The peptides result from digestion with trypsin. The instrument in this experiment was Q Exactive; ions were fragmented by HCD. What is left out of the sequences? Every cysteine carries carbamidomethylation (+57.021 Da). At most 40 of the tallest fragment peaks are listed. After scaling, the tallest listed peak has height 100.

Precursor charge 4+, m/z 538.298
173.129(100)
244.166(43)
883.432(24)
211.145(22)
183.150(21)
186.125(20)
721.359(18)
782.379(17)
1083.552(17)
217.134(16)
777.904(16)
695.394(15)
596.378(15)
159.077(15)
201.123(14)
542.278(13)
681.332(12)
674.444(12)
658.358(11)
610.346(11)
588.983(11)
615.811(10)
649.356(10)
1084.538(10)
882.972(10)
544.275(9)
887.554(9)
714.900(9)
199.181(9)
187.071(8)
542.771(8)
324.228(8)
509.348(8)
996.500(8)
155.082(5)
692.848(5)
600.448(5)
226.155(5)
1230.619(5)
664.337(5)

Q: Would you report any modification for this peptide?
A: No, there is none to report.

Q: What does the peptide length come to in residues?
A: The peptide has 21 residues.

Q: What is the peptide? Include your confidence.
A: SIGKPLLGGPFSLTTHNGEPK (confident, 99%)

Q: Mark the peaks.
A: 155.082 is int(GP); 159.077 is int(GE-28); 173.129 is a2; 183.150 is int(PL-28); 186.125 is int(GK); 187.071 is int(GE); 201.123 is b2; 211.145 is int(PL); 226.155 is y2-18; 244.166 is y2; 324.228 is int(PLL); 542.278 is y10^2; 544.275 is y5; 588.983 is y17^3; 596.378 is b6; 615.811 is y11^2; 664.337 is y12^2; 681.332 is y6; 692.848 is y13^2; 721.359 is y14^2; 777.904 is y15^2; 782.379 is y7; 882.972 is y17^2; 883.432 is y8; 996.500 is y9; 1083.552 is y10; 1230.619 is y11

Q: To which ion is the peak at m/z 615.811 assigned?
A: For m/z 615.811, the assignment is y11^2: the last 11 residues (FSLTTHNGEPK), charge 2+.